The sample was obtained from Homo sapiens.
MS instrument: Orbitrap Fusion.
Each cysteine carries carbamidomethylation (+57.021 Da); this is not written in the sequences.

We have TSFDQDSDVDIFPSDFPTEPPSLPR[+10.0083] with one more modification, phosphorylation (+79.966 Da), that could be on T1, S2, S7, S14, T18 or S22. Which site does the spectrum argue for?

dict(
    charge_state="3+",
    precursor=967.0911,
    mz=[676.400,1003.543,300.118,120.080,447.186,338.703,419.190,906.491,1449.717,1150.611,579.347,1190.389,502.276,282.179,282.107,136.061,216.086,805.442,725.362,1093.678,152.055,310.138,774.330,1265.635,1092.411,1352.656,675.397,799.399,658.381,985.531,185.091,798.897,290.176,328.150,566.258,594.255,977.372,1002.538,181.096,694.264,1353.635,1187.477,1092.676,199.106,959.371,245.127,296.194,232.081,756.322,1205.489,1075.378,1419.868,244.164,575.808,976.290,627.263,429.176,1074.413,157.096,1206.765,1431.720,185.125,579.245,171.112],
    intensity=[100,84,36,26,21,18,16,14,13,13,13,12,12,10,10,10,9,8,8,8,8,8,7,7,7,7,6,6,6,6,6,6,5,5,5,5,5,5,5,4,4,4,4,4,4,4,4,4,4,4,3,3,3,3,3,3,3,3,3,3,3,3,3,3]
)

It sits on S7: TSFDQDS[+79.9663]DVDIFPSDFPTEPPSLPR[+10.0083]. It is S7, and not S2, that fits b5 at 579.245 and b6 at 694.264. Evidence: b5 at 579.245 and b6 at 694.264. Fits S7. Does not fit T1. Looking at y13^2+ at 725.362, b10 at 1190.389 and y13 at 1449.717, the match is with S7, not with S14.

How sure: 0.90
Fragment ions:
185.125,y1
282.179,y2
579.347,y5
290.176,y5^2+
676.400,y6
338.703,y6^2+
805.442,y7
906.491,y8
1003.543,y9
502.276,y9^2+
1150.611,y10
575.808,y10^2+
1265.635,y11
1352.656,y12
1449.717,y13
725.362,y13^2+
798.897,y14^2+
579.245,b5
694.264,b6
976.290,b8
1190.389,b10
658.381,y6-18
985.531,y9-18
1431.720,y13-18
977.372,b9-98
1092.411,b10-98
1205.489,b11-98
157.096,int. PS-28
171.112,int. PT-28
181.096,int. PT-18
185.091,int. PS
199.106,int. PT
245.127,int. FP
282.107,int. PSD-18
300.118,int. PSD
310.138,int. PTE-18
328.150,int. PTE
447.186,int. FPSD
120.080,immonium F
799.399,y14^2+ 13C